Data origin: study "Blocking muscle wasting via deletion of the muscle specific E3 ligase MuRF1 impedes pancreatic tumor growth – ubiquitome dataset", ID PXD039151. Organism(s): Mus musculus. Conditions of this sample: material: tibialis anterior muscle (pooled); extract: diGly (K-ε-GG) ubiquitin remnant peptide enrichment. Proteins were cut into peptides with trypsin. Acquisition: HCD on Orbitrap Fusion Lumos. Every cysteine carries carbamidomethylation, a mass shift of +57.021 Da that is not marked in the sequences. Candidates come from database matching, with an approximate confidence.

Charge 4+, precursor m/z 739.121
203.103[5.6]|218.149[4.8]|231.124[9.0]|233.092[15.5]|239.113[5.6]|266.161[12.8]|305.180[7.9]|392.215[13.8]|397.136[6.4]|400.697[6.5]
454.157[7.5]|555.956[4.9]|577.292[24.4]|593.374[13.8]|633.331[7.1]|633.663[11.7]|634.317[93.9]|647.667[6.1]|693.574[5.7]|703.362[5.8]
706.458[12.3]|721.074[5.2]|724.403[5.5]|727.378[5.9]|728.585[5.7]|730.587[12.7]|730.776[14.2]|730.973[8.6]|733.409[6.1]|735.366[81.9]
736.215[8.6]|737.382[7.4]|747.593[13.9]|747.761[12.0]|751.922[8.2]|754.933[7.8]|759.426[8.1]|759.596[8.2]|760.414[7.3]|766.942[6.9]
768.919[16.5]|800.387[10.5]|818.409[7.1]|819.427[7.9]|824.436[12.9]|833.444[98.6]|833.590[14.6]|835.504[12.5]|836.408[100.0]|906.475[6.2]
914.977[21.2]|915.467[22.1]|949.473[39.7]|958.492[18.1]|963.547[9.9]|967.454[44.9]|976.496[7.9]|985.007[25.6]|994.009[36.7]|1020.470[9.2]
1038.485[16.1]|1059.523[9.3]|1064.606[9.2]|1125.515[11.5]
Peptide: KHTLIIEGATKADSAEYSAMTTGGQSSAK (very strong)
Modifications: none; Monoisotopic mass: 2952.4499 Da; Source protein: Myosin-binding protein C, slow-type (Mybpc1, A0A571BEN1); Location: 384-412; Organism: Mus musculus
Peak annotations: 836.408: y9+, 833.444: b16++, 634.317: y7+, 735.366: y8+, 967.454: y10+, 949.473: b18-H2O++, 994.009: b19++, 985.007: b19-H2O++, 577.292: y6+, 914.977: b17++, 958.492: b18++, 768.919: b15++, 1038.485: y11+, 593.374: b5+, 392.215: y4+, 824.436: b16-H2O++, 266.161: b2+, 835.504: b7+, 706.458: b6+, 1125.515: y12+, 963.547: b9+, 1059.523: b20++, 1020.470: y11-H2O+, 1064.606: b10+, 305.180: y3+, 760.414: b15-NH3++, 818.409: y9-H2O+, 906.475: b17-NH3++, 733.409: b14++, 203.103: TT internal, 239.113: HT internal, 724.403: b14-H2O++, 555.956: b16+++, 218.149: y2+